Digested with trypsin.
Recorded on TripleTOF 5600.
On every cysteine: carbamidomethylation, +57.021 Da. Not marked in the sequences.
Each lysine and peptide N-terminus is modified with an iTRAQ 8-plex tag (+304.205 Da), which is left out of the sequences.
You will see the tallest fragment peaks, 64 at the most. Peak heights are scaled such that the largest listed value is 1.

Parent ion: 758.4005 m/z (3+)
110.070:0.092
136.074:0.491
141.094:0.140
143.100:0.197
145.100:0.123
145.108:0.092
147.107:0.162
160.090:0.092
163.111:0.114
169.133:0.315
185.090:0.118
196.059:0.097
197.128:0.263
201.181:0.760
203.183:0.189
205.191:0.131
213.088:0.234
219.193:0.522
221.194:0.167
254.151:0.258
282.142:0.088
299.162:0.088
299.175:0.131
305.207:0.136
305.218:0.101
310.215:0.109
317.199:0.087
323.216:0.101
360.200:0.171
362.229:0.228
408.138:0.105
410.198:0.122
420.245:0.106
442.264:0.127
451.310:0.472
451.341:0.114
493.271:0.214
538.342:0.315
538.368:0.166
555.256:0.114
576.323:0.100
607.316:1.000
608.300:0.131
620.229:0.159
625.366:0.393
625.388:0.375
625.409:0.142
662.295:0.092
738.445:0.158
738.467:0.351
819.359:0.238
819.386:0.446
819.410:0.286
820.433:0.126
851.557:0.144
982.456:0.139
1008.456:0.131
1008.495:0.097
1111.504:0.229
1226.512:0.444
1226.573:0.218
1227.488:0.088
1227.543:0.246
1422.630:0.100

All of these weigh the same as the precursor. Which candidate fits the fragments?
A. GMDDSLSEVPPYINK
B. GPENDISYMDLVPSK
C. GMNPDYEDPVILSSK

Best fit: C
Series b and y, matched ions: 4 for A, 3 for B and 13 for C.

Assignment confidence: 99%
Fragment ions: y1 (451.310), y2 (538.342), y3 (625.388), y4 (738.467), y5 (851.557), b1 (362.229), b2 (493.271), b3 (607.316), b5 (819.386), b6 (982.456), b7 (1111.504), b8 (1226.512), b10 (1422.630), internal DYE (408.138), imm. Y (136.074)